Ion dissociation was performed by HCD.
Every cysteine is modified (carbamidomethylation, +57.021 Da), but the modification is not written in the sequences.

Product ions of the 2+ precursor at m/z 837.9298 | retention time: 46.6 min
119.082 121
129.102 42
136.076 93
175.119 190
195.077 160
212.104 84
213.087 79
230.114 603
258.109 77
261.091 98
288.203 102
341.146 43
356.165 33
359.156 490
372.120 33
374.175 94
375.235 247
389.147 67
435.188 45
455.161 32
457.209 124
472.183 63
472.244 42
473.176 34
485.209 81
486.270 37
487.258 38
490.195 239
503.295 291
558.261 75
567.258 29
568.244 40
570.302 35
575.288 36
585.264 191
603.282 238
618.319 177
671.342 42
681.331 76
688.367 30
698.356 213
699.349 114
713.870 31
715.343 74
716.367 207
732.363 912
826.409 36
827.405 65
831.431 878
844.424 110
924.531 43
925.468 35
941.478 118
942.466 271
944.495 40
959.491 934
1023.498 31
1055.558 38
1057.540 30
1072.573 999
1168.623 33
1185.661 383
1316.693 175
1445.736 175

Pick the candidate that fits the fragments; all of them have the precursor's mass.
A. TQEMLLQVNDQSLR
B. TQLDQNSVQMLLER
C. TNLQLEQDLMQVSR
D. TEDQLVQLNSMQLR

TQEMLLQVNDQSLR, listed as A.

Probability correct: 0.99
Identified fragments: 1072.57 y9, 959.49 y8, 732.36 y6, 831.43 y7, 230.11 b2, 359.16 b3, 1185.66 y10, 503.30 y4, 942.47 y8-NH3, 375.24 y3, 490.20 b4, 603.28 b5, 698.36 b6-H2O, 716.37 b6, 585.26 b5-H2O, 175.12 y1, 618.32 y5, 1316.69 y11, 1445.74 y12, 941.48 y8-H2O, 844.42 b7, 288.20 y2, 261.09 int(EM), 374.18 int(EML), 212.10 b2-H2O, 213.09 b2-NH3, 258.11 int(QE), 715.34 y6-NH3, 389.15 int(QEM), 827.41 b7-NH3, 472.18 b4-H2O, 341.15 b3-H2O, 1055.56 y9-NH3, 487.26 int(EMLL), 486.27 y4-NH3, 826.41 b7-H2O, 575.29 a5, 473.18 b4-NH3, 1168.62 y10-NH3, 356.17 int(EML-H2O), 1057.54 b9, 688.37 a6